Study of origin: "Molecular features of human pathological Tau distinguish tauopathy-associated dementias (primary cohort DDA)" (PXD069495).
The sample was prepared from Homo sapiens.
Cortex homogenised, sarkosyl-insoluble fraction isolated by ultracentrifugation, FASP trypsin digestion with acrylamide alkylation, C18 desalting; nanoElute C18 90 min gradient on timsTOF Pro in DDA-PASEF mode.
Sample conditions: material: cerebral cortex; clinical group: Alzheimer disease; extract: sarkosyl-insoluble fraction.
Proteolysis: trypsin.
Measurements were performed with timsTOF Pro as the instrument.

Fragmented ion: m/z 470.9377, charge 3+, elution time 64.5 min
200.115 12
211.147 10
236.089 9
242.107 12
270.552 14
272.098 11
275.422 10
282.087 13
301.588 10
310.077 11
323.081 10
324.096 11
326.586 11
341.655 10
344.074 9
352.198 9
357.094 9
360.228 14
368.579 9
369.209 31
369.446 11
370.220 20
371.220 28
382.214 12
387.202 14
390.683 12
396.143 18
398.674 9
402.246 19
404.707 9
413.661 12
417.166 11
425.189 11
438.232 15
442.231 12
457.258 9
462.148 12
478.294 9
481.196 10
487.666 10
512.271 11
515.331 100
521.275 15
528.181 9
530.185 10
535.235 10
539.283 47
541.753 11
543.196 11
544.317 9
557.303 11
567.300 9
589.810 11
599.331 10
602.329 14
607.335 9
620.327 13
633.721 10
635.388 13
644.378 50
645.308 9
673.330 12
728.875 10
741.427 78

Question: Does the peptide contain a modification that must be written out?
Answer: None.

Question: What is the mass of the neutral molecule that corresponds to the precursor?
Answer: 1409.791 Da, the result of (m/z minus 1.00728) times 3.

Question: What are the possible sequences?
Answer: SPIASTLPELVQR
Estimated confidence: firm, 99%

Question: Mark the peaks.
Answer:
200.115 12 ?
211.147 10 ?
236.089 9 ?
242.107 12 ?
270.552 14 ?
272.098 11 ?
275.422 10 ?
282.087 13 ?
301.588 10 ?
310.077 11 ?
323.081 10 ?
324.096 11 ?
326.586 11 ?
341.655 10 ?
344.074 9 ?
352.198 9 ?
357.094 9 ?
360.228 14 ?
368.579 9 ?
369.209 31 b(4)
369.446 11 ?
370.220 20 ?
371.220 28 y(6)++
382.214 12 ?
387.202 14 ?
390.683 12 ?
396.143 18 ?
398.674 9 ?
402.246 19 y(3)
404.707 9 ?
413.661 12 ?
417.166 11 ?
425.189 11 ?
438.232 15 b(5)-H2O
442.231 12 ?
457.258 9 ?
462.148 12 ?
478.294 9 ?
481.196 10 ?
487.666 10 ?
512.271 11 ?
515.331 100 y(4)
521.275 15 ?
528.181 9 ?
530.185 10 ?
535.235 10 ?
539.283 47 b(6)-H2O
541.753 11 ?
543.196 11 ?
544.317 9 ?
557.303 11 b(6)
567.300 9 ?
589.810 11 ?
599.331 10 ?
602.329 14 ?
607.335 9 ?
620.327 13 ?
633.721 10 ?
635.388 13 ?
644.378 50 y(5)
645.308 9 ?
673.330 12 ?
728.875 10 ?
741.427 78 y(6)

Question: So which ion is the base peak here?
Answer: m/z 515.331 is due to y(4), that is, the last 4 residues (LVQR), charge 1+.

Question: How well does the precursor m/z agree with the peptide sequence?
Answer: Theoretical m/z 470.9366; mass error +2.4 ppm.